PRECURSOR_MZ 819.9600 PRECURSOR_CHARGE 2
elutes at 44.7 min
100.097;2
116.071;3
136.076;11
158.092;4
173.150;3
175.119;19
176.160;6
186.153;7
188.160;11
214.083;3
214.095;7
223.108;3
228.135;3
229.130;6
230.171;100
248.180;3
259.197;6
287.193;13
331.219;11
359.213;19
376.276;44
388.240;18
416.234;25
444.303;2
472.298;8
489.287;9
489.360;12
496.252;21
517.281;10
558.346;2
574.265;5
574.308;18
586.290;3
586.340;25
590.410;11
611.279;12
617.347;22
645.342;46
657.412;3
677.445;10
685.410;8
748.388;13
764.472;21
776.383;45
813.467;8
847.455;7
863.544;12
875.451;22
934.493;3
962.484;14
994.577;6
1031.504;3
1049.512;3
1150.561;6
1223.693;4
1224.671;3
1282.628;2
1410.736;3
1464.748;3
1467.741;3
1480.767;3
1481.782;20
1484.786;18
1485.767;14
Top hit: (+229.16)-GETGAMVSSTLK(+229.16) (0.99)
Monoisotopic mass: 1637.9064 Da
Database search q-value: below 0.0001
Taxon: Mus musculus
Order taken from the database: none
Fragment annotation: 230.171 is tag ion, 645.342 is b(5)+, 776.383 is b(6)+, 376.276 is y(1)+, 416.234 is b(2)+, 875.451 is b(7)+, 617.347 is a(5)+, 764.472 is y(5)+, 388.240 is a(2)+, 574.308 is b(4)+, 962.484 is b(8)+, 287.193 is b(1)+, 748.388 is a(6)+, 489.360 is y(2)+, 863.544 is y(6)+, 590.410 is y(3)+, 517.281 is b(3)+, 677.445 is y(4)+, 489.287 is a(3)+, 847.455 is a(7)+, 1150.561 is b(10)+, 259.197 is a(1)+, 994.577 is y(7)+, 1223.693 is y(10)+, 1049.512 is b(9)+, 1031.504 is b(9)-H2O+, 934.493 is a(8)+
Likely interfering peptide: (+229.16)-ELNVQVDDSYAR [z=2] - 175.119 is y(1)+, 472.298 is b(2)+, 496.252 is y(4)+, 586.340 is b(3)+, 611.279 is y(5)+, 685.410 is b(4)+, 813.467 is b(5)+

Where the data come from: The specimen is from Mus musculus. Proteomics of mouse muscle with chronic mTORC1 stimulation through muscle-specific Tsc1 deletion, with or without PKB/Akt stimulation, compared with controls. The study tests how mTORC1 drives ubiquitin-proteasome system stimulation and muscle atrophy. Sample conditions: material: skeletal muscle. Protease for the digest: trypsin. The data come from Q Exactive HF.